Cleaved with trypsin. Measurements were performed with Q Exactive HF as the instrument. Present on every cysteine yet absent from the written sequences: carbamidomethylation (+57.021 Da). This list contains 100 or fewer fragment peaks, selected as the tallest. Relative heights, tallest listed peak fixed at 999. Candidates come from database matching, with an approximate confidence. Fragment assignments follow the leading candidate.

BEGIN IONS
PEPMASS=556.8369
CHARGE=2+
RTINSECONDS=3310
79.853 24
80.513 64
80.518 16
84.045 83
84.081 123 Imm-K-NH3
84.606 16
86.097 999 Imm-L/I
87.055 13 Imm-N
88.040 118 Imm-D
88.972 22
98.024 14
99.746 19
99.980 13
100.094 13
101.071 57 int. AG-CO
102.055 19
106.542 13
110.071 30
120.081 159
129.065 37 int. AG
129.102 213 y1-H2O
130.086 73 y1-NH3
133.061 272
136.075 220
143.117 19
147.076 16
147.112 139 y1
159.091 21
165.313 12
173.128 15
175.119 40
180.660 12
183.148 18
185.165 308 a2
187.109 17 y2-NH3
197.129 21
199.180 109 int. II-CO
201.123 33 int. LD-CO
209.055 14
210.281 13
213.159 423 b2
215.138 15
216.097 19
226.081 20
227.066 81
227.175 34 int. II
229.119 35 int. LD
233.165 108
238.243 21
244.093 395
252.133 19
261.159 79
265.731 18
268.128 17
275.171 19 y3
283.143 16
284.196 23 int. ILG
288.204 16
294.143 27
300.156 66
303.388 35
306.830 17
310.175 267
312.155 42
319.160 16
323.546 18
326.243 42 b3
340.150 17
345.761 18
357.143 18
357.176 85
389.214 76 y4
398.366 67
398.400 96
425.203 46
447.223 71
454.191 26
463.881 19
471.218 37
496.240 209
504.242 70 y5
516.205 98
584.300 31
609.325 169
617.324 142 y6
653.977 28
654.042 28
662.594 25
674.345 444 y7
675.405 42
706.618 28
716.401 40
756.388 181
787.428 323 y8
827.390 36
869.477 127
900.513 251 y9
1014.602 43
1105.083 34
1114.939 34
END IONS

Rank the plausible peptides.
VIILGLDNAGK
How sure: 0.90
Not ruled out: VLILGLDNAGK (confidence 0.10)
Mass alone cannot separate the I and L versions.
Probably co-isolated: DQLFIADYK, charge 2, m/z 556.78; its peaks: 244.093 [b2]; 310.175 [y2]; 357.176 [b3]; 425.203 [y3]; 496.240 [y4]; 609.325 [y5]; 756.388 [y6]; 869.477 [y7]